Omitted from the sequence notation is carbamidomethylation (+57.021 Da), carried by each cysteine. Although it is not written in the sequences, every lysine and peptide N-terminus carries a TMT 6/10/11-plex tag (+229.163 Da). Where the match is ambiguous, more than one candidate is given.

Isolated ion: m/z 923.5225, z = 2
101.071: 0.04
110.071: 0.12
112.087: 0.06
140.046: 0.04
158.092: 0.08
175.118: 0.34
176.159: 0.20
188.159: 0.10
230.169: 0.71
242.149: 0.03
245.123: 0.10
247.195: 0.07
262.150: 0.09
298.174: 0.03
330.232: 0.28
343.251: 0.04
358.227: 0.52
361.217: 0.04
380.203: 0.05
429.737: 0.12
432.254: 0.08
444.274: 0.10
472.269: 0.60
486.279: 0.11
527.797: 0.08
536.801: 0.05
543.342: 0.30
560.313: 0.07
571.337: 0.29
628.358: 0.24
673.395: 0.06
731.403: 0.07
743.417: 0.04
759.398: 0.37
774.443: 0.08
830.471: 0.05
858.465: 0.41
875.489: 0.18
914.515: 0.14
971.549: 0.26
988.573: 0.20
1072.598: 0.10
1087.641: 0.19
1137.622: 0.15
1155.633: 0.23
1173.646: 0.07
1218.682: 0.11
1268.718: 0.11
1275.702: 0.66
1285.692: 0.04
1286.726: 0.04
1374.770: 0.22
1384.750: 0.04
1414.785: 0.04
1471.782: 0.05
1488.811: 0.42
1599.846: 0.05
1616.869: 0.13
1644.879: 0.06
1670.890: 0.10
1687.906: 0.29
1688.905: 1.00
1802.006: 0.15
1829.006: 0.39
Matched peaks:
- y_1, 175.118
- y_2, 262.150
- y_3, 361.217
- y_4, 432.254
- y_5, 560.313
- y_6, 673.395
- y_7, 774.443
- y_8, 875.489
- y_9, 988.573
- y_10, 1087.641
- y_11, 1218.682
- y_12, 1275.702
- y_13, 1374.770
- y_14, 1488.811
- b_1, 358.227
- b_2, 472.269
- b_3, 571.337
- b_4, 628.358
- b_5, 759.398
- b_6, 858.465
- b_7, 971.549
- b_8, 1072.598
- b_9, 1173.646
- b_10, 1286.726
- b_11, 1414.785
- y_1-NH3, 158.092
- y_2-NH3, 245.123
- y_8-NH3++, 429.737
- y_9-NH3++, 486.279
- y_14-NH3, 1471.782
- b_9-H2O, 1155.633
- b_10-H2O, 1268.718
- a_1, 330.232
- a_2, 444.274
- a_3, 543.342
- a_5, 731.403
- a_6, 830.471
- precursor-H2O++, 914.515
- internal-LQ, 242.149
- immonium Q, 101.071
- immonium R-NH3, 112.087
- whole tag, 230.169
Peptide: QNVGMVITTLQAVSR
Reliability: 99%
Modifications: only the fixed ones | Chemical formula: C76[13C]4H141N22[15N]O24S | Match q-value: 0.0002 | Source protein: Calponin-homology (CH) domain-containing protein (NEMVEDRAFT_v1g200103, A7RPE4) | Protein's organism: Nematostella vectensis | Order taken from the database: none

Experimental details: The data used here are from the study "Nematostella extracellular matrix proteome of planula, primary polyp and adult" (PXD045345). organism=Nematostella vectensis. Sample details: material: decellularized mesoglea (extracellular matrix). Protein cleavage by trypsin. These spectra were measured on Q Exactive.